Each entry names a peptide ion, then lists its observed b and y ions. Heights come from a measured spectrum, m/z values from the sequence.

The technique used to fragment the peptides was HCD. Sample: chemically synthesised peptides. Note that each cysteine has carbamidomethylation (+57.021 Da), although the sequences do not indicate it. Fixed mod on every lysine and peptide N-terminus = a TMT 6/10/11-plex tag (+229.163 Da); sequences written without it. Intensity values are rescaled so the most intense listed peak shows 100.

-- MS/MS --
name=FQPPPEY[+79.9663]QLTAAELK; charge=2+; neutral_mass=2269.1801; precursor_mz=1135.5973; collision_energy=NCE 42
1668.8447,2 (y12)
1571.7920,4 (y11)
1102.6670,2 (y8)
974.6083,9 (y7)
925.4981,5 (b6)
861.5243,18 (y6)
834.9260,5 (y12++)
760.4766,18 (y5)
699.4027,4 (b4)
689.4395,20 (y4)
618.4024,16 (y3)
602.3500,10 (b3)
505.2972,91 (b2)
489.3598,27 (y2)
377.2386,100 (b1)
376.2757,45 (y1)

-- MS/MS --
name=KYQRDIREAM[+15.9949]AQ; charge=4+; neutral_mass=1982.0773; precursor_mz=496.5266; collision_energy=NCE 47
774.4565,7 (b8++)
631.8847,21 (b6++)
587.4281,5 (b1)
575.3427,69 (b5++)
540.3192,40 (b9+++)
517.8292,12 (b4++)
516.6401,40 (b8+++)
473.6259,31 (b7+++)
439.7787,33 (b3++)
421.5922,29 (b6+++)
383.8976,100 (b5+++)
375.7494,33 (b2++)
345.5552,14 (b4+++)
294.2177,36 (b1++)
218.1135,17 (y2)
147.0764,98 (y1)

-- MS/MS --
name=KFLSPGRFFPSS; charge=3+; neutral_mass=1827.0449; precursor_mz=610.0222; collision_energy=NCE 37
1241.6313,24 (y11)
1094.5629,16 (y10)
981.4789,56 (y9)
934.6126,13 (b4)
894.4468,62 (y8)
862.0084,4 (b11++)
847.5806,9 (b3)
797.3940,7 (y7)
769.9660,15 (b9++)
734.4965,9 (b2)
696.4318,9 (b8++)
622.8976,16 (b7++)
587.4281,13 (b1)
544.8470,18 (b6++)
467.8099,100 (b4++)
447.7271,2 (y8++)
437.2031,13 (y4)
424.2939,91 (b3++)
367.7519,85 (b2++)
294.2177,53 (b1++)
290.1347,80 (y3)
193.0819,11 (y2)
106.0499,5 (y1)

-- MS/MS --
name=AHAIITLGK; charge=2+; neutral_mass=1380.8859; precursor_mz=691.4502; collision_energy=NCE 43
1081.6931,5 (y8)
949.6032,2 (b7)
944.6342,11 (y7)
873.5970,13 (y6)
836.5192,7 (b6)
760.5130,24 (y5)
735.4715,19 (b5)
647.4290,41 (y4)
622.3874,50 (b4)
546.3813,23 (y3)
509.3033,96 (b3)
438.2662,89 (b2)
433.2972,49 (y2)
376.2757,50 (y1)
301.2073,100 (b1)